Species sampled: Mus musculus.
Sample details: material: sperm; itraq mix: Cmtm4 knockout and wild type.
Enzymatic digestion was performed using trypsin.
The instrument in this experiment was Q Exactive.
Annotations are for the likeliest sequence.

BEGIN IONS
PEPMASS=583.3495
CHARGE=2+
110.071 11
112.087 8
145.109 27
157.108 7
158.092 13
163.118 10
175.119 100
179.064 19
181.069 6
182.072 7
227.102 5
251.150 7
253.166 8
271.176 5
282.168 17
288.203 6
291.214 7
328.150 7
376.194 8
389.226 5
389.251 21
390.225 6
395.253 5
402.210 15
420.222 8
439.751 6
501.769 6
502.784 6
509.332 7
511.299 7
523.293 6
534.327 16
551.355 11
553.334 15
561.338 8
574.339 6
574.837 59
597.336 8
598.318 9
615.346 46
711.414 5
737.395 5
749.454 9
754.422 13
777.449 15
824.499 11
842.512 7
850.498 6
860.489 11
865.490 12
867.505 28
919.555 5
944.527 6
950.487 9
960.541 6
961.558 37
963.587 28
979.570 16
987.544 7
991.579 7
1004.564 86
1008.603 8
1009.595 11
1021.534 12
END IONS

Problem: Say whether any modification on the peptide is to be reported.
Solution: The answer is yes: an iTRAQ 4-plex tag on the N-terminus.

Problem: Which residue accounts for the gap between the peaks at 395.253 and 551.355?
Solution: A gap of 156.102 fits arginine (R), residue mass 156.101.

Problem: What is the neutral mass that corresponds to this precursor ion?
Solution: The value is 1164.684 Da, the product of (m/z − 1.00728) and 2.

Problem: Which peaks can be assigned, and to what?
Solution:
175.119  y1 +R
288.203  y2 +L
389.251  y3 +T
615.346  y5 +PE
282.168  b1 +[+144.1021]-H
395.253  b2 +L
551.355  b3 +R
777.449  b5 +PE
389.226  b5²⁺
439.751  b6²⁺ +T
991.579  b7 +L
157.108  y1-H2O
158.092  y1-NH3
271.176  y2-NH3
597.336  y5-H2O
598.318  y5-NH3
754.422  y6-NH3
867.505  y7-NH3
534.327  b3-NH3
860.489  b6-H2O
749.454  a5
963.587  a7
574.339  prec-H2O²⁺
574.837  prec-NH3²⁺
227.102  PE internal
328.150  PET internal
110.071  immonium H
112.087  immonium R-NH3
145.109  tag ion

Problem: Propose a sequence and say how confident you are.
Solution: [+144.1021]-HLRPETLR
Confidence in the match: almost certain, 99%